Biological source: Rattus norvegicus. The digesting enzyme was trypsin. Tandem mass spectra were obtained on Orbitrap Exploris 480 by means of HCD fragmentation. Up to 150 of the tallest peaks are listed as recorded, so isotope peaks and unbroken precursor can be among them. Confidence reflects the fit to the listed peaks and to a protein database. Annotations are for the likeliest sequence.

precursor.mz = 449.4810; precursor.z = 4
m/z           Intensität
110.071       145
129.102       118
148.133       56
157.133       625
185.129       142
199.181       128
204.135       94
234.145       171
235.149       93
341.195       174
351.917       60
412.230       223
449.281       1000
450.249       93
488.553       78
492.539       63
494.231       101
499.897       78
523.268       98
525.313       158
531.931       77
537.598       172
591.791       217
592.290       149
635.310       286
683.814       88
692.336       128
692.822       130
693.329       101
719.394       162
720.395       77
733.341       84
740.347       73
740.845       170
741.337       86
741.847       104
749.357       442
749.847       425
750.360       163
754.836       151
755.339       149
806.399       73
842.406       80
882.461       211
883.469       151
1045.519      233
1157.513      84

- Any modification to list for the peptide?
  Yes, it has carbamidomethylation on H10.

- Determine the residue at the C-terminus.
  K = lysine.

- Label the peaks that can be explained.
  204.135 [y2], 341.195 [y3], 412.230 [y4], 525.313 [y5], 719.394 [y6], 882.461 [y7], 1045.519 [y8], 523.268 [y8^2], 591.791 [y9^2], 635.310 [y10^2], 749.357 [y12^2], 499.897 [y12^3], 537.598 [y13^3], 185.129 [b2], 692.336 [b11^2], 129.102 [y1-18], 683.814 [y11-17^2], 740.347 [y12-18^2], 740.845 [y12-17^2], 157.133 [a2], 110.071 [imm H], 592.290 [y9^2 M+1], 720.395 [y6 M+1], 883.469 [y7 M+1]

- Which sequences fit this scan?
  ALLNNSHYYH(cam)LAHGK
Estimated probability: 0.90

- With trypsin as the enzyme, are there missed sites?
  None.

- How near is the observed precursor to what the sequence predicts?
  The calculated m/z comes out at 449.4813, for an error of -0.7 ppm.

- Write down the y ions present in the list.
  y2, y3, y4, y5, y6, y7, y8, y9, y10, y12 and y13.

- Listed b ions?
  b2 and b11.